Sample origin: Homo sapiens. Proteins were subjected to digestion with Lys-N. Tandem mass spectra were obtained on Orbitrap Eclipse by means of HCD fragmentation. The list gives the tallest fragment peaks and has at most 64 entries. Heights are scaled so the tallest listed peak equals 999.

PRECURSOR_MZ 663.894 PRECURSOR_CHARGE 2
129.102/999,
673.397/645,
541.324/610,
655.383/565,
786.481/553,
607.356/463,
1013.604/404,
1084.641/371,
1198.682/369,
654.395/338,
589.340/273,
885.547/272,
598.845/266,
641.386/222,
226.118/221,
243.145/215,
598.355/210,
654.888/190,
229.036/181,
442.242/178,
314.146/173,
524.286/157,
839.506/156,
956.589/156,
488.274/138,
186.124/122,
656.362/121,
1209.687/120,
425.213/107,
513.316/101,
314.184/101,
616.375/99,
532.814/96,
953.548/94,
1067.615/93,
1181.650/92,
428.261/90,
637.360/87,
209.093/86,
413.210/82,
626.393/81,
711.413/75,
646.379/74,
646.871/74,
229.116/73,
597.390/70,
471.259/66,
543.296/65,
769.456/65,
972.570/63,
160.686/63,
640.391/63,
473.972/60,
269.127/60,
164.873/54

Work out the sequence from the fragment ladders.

The 2+ precursor at m/z 663.894 corresponds to a neutral mass of 1325.773 Da.

Take water plus a proton (19.018) as the start and read the y series from the C-terminus:
y? 488.274: +469.256 = a gap (residues unknown)
y? 616.375: +128.101 = K
y? 673.397: +57.022 = G
y? 786.481: +113.084 = L/I
y? 885.547: +99.066 = V
y? 956.589: +71.042 = A
y? 1013.604: +57.015 = G
y? 1084.641: +71.037 = A
y? 1198.682: +114.041 = N
MH+ - last y ion: 128.10 = K

b ions read from the N-terminal end; the starting point is a proton (1.007):
b2 243.145: +242.138 = a gap that may be E + L/I, or K + N (this step gives no order)
b3 314.184: +71.039 = A
b? 442.242: +128.058 = a gap that may be Q, or A + G (this step gives no order)
b? 654.395: +212.153 = a gap that may be L/I + V (this step gives no order)
b? 711.413: +57.018 = G
b? 839.506: +128.093 = K
b? 953.548: +114.042 = possibly N, or G + G
Taking water and the last b ion from MH+ leaves 355.22 = a gap (residues unknown)

Sequence with mass gaps: KNAGAVLGK[114.042][355.22]. L stands for leucine or isoleucine, which have the same mass.

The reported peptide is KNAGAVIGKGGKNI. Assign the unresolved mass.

- GG: calculated 114.043, observed 114.042
- KNI: calculated 355.222, observed 355.22
The whole peptide comes to 1325.778 Da, against 1325.773 measured.

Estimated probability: 0.99
Annotated peaks:
| m/z | ion |
|---|---|
| 488.27 | y5+ |
| 616.38 | y6+ |
| 673.40 | y7+ |
| 786.48 | y8+ |
| 885.55 | y9+ |
| 956.59 | y10+ |
| 1013.60 | y11+ |
| 1084.64 | y12+ |
| 1198.68 | y13+ |
| 243.15 | b2+ |
| 314.18 | b3+ |
| 442.24 | b5+ |
| 654.40 | b7+ |
| 711.41 | b8+ |
| 839.51 | b9+ |
| 953.55 | b11+ |
| 541.32 | b12++ |
| 598.36 | b13++ |
| 229.12 | y2-NH3+ |
| 471.26 | y5-NH3+ |
| 656.36 | y7-NH3+ |
| 769.46 | y8-NH3+ |
| 1067.62 | y12-NH3+ |
| 1181.65 | y13-NH3+ |
| 226.12 | b2-NH3+ |
| 425.21 | b5-NH3+ |
| 524.29 | b6-NH3+ |
| 637.36 | b7-NH3+ |
| 532.81 | b12-NH3++ |
| 589.34 | b13-H2O++ |
| 626.39 | a7+ |
| 654.89 | precursor-H2O++ |
| 655.38 | precursor-NH3++ |
| 186.12 | internal GK |
| 314.15 | internal NAGA |